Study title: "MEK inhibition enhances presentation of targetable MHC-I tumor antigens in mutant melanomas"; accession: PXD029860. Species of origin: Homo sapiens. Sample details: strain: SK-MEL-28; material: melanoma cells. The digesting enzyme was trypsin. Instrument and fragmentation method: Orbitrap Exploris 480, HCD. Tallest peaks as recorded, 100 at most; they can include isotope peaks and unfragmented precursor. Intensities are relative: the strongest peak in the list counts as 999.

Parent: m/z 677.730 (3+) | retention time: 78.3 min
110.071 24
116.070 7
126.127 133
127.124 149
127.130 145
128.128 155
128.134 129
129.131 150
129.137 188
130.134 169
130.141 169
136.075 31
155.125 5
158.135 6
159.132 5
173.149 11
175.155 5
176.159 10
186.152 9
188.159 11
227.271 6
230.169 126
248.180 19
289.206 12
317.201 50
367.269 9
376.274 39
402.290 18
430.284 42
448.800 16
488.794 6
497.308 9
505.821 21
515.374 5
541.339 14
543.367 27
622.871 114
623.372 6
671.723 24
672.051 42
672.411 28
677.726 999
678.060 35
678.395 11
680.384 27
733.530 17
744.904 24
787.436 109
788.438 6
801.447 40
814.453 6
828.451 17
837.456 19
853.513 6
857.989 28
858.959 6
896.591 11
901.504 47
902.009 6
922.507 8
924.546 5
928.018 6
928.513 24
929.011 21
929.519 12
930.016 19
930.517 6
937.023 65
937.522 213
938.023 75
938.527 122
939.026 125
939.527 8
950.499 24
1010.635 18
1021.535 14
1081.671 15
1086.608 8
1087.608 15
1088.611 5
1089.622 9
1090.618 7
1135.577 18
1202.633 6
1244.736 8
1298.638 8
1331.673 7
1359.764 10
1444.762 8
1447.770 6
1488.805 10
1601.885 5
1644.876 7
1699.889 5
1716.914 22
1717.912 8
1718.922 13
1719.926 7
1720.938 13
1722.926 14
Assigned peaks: precursor+++ = 677.726, reporter ion = 129.137, reporter ion = 130.141, reporter ion = 130.134, reporter ion = 128.128, reporter ion = 129.131, reporter ion = 127.124, reporter ion = 127.130, reporter ion = 126.127, reporter ion = 128.134, tag ion = 230.169, y6++ = 622.871, b5 = 787.436, b1 = 317.201, precursor-NH3+++ = 672.051, b2 = 430.284, y9++ = 801.447, y1 = 376.274, precursor+++ M+1 = 678.060, Imm-Y = 136.075, y10++ = 857.989, b4 = 672.411, y7++ = 680.384, b3 = 543.367, precursor-H2O+++ = 671.723, y8++ = 744.904, b6 = 950.499, y4++ = 505.821, a2 = 402.290, y4 = 1010.635, b8 = 1135.577, y2 = 733.530, b10++ = 828.451, y3++ = 448.800, y5 = 1081.671, b7 = 1021.535, y5++ = 541.339, a1 = 289.206, precursor+++ M+2 = 678.395, y3 = 896.591, y8 = 1488.805, y7 = 1359.764, y2++ = 367.269, y4-NH3++ = 497.308, y6 = 1244.736, b9 = 1298.638, a6 = 922.507, y6++ M+1 = 623.372, b5 M+1 = 788.438, y9 = 1601.885, a3 = 515.374
Match: [+229.1629]-SILEDYANYK[+229.1629]K[+229.1629] (prob. 0.99)
Modified residues: a TMT 6/10/11-plex tag on the N-terminus, a TMT 6/10/11-plex tag on K10 and a TMT 6/10/11-plex tag on K11 | Intensity explained: 76% | Bonds covered: 10 of 10 | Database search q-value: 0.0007 | Protein: Mortality factor 4-like protein 1 (MORF4L1, Q9UBU8) | Protein positions: 231-241 | Taxon: Homo sapiens | Observed mass: 2030.168 Da | Order not shown by the fragments: none